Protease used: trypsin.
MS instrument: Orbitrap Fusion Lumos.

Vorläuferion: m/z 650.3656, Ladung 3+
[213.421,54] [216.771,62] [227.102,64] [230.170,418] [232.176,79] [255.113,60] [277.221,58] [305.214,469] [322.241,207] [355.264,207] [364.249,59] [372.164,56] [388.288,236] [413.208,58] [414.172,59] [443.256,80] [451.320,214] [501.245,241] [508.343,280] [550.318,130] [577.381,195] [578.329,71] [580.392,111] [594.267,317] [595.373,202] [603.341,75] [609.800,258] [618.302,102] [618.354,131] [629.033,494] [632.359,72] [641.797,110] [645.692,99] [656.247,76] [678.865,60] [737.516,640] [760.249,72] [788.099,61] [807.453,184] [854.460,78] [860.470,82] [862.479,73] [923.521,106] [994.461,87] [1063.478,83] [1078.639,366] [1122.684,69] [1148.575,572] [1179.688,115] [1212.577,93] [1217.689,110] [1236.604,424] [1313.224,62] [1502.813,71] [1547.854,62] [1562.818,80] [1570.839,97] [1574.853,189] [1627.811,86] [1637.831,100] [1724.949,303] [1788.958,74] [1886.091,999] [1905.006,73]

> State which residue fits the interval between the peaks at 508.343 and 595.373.
Measured gap 87.030 versus residue mass 87.032: a match to serine (S).

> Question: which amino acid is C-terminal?
Lysine, K.

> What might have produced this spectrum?
[+304.2071]-K[+304.2071]PEDEM[+15.9949]SGK[+304.2071]
Conf.: confident

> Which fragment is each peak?
451.320 -> y1 | 508.343 -> y2 | 595.373 -> y3 | 1212.577 -> y8 | 737.516 -> b1 | 1078.639 -> b4 | 807.453 -> y5-CH4SO | 1148.575 -> y8-CH4SO | 629.033 -> p-CH4SO+++ | 305.214 -> intact tag